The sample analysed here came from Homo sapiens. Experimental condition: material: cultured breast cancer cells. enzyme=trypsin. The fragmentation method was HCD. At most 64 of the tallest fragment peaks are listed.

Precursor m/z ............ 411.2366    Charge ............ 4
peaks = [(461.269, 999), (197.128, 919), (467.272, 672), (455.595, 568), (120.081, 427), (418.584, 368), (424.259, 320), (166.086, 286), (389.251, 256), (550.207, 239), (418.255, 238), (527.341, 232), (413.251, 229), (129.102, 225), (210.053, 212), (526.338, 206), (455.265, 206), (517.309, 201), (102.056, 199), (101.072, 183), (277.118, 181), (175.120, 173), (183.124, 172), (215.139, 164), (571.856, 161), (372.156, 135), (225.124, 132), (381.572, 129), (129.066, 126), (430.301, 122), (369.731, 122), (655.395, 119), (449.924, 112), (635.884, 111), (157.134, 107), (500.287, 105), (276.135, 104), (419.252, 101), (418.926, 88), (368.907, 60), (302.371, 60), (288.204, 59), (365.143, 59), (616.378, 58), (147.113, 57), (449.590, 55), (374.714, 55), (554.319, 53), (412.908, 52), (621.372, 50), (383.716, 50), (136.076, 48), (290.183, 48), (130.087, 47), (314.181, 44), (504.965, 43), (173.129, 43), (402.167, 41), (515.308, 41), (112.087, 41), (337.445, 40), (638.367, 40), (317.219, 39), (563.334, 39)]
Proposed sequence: ELEQLRKEVQTLR
Confidence: 0.99
Modified residues: none; Molecular formula: C70H124N22O23; Monoisotopic mass: 1640.9210 Da; Bonds covered: 10 of 12; Protein's organism: Homo sapiens; Precursor neutral mass: 1640.917 Da; Residues the ladder does not order: R6-E8
Peak identities: 175.12 -> y1; 288.20 -> y2; 389.25 -> y3; 517.31 -> y4; 616.38 -> y5; 515.31 -> y8²⁺; 571.86 -> y9²⁺; 381.57 -> y9³⁺; 635.88 -> y10²⁺; 424.26 -> y10³⁺; 467.27 -> y11³⁺; 504.97 -> y12³⁺; 500.29 -> y4-NH3; 563.33 -> y9-NH3²⁺; 225.12 -> b2-H2O; 102.06 -> a1; 215.14 -> a2; 101.07 -> imm(Q); 112.09 -> imm(R-NH3)